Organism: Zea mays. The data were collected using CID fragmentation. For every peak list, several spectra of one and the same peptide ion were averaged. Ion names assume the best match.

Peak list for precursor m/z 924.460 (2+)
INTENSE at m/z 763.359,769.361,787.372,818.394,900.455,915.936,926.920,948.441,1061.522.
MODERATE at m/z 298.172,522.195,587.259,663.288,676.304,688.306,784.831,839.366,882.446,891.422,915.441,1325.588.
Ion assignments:
| m/z | ion |
|---|---|
| 763.36 | y7 |
| 891.42 | y8 +Q |
| 948.44 | y9 +G |
| 1061.52 | y10 +I |
| 298.17 | b3 +SPL |
| 587.26 | b6 +SSD |
| 688.31 | b7 +T |
| 787.37 | b8 +V |
| 900.46 | b9 +I |
| 769.36 | b8-H2O |
| 882.45 | b9-H2O |
| 915.44 | parent-H2O++ |
| 915.94 | parent-NH3++ |
Rank 1: SPLSSDTVIGQGNTSAWK
Certainty: 0.90
Mods: none | Elemental formula: C79H126N22O29 | Intensity explained: 70% | Backbone bonds with an ion: 7 of 17 | Residues the ladder does not order: S1-L3, S4-D6, G12-K18